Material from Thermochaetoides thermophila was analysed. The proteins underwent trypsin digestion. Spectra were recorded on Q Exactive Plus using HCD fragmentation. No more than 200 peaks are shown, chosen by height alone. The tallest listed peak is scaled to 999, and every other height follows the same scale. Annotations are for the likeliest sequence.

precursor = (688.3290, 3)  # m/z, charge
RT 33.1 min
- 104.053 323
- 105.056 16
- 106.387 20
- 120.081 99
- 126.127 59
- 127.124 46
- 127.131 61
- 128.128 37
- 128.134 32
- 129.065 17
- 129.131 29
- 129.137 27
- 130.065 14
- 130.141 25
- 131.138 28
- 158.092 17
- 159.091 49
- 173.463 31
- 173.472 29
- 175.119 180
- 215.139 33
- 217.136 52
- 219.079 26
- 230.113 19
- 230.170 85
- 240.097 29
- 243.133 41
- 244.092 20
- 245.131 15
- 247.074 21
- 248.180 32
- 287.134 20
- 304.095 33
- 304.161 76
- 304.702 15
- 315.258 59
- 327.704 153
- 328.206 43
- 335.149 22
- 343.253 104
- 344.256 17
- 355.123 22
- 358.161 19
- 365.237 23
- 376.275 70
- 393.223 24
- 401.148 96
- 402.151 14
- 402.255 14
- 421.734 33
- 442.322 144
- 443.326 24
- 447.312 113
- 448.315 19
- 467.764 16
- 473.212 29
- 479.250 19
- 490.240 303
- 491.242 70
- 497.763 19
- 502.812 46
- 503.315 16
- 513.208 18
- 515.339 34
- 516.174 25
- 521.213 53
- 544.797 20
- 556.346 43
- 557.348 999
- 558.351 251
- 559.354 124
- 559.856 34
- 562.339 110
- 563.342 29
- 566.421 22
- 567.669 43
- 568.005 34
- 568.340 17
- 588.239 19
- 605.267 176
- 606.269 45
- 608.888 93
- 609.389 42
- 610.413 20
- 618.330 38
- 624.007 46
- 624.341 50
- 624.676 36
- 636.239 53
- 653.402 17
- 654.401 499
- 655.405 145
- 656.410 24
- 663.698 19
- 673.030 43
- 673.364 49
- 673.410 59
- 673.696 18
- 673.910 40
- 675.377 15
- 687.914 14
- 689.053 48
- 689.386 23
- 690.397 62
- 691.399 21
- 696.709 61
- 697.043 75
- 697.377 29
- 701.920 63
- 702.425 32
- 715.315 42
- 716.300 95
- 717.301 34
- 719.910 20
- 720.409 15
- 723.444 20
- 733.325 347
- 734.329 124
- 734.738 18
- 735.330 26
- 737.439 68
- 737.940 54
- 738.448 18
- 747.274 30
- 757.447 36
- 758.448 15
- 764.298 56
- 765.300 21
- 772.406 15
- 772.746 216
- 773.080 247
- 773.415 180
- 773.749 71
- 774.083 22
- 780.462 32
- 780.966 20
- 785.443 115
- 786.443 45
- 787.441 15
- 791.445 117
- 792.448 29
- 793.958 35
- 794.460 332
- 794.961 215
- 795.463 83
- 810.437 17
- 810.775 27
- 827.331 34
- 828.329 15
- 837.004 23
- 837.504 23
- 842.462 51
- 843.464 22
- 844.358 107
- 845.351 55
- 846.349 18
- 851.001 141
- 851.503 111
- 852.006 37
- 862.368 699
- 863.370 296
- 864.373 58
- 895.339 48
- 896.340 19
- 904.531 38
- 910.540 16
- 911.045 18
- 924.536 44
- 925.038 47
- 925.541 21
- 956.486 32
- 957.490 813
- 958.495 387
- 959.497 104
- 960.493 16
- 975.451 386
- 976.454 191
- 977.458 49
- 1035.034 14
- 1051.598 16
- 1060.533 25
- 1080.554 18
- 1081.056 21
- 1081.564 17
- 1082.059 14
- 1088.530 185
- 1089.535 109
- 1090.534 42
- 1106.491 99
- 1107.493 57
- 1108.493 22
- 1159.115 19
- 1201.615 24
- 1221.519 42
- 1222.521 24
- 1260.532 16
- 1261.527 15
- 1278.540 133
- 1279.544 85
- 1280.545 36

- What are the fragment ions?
  175.119 = y1, 304.161 = y2, 490.240 = y3, 605.267 = y4, 733.325 = y5, 862.368 = y6, 975.451 = y7, 1106.491 = y8, 1221.519 = y9, 1278.540 = y10, 343.253 = b1, 442.322 = b2, 557.348 = b3, 654.401 = b4, 785.443 = b5, 842.462 = b6, 957.490 = b7, 1088.530 = b8, 1201.615 = b9, 158.092 = y1-NH3, 287.134 = y2-NH3, 473.212 = y3-NH3, 588.239 = y4-NH3, 715.315 = y5-H2O, 716.300 = y5-NH3, 358.161 = y5-H2O²⁺, 844.358 = y6-H2O, 1260.532 = y10-H2O, 315.258 = a1, 757.447 = a5, 1060.533 = a8, 215.139 = internal-LE-CO, 217.136 = internal-ML-CO, 219.079 = internal-DM-CO, 243.133 = internal-LE, 244.092 = internal-QD, 245.131 = internal-ML, 247.074 = internal-DM, 304.095 = internal-MGD, 401.148 = internal-DPMG, 104.053 = imm M, 159.091 = imm W, 230.170 = cleaved tag, 126.127 = tag reporter, 127.124 = tag reporter, 127.131 = tag reporter, 128.128 = tag reporter, 128.134 = tag reporter, 129.131 = tag reporter, 129.137 = tag reporter, 130.141 = tag reporter, 131.138 = tag reporter, 105.056 = imm M iso1, 344.256 = b1 iso1, 402.151 = internal-DPMG iso1, 443.326 = b2 iso1, 491.242 = y3 iso1, 558.351 = b3 iso1, 559.354 = b3 iso2, 606.269 = y4 iso1, 655.405 = b4 iso1, 656.410 = b4 iso2, 717.301 = y5-NH3 iso1, 734.329 = y5 iso1, 735.330 = y5 iso2, 758.448 = a5 iso1, 786.443 = b5 iso1, 787.441 = b5 iso2, 843.464 = b6 iso1, 863.370 = y6 iso1, 864.373 = y6 iso2, 958.495 = b7 iso1, 959.497 = b7 iso2, 960.493 = b7 iso3, 976.454 = y7 iso1, 977.458 = y7 iso2, 1089.535 = b8 iso1, 1090.534 = b8 iso2, 1107.493 = y8 iso1, 1108.493 = y8 iso2, 1222.521 = y9 iso1, 1261.527 = y10-H2O iso1, 1279.544 = y10 iso1, 1280.545 = y10 iso2

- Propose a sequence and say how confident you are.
  [TMT6plex]-IVDPMGDMLEQDWER - 99%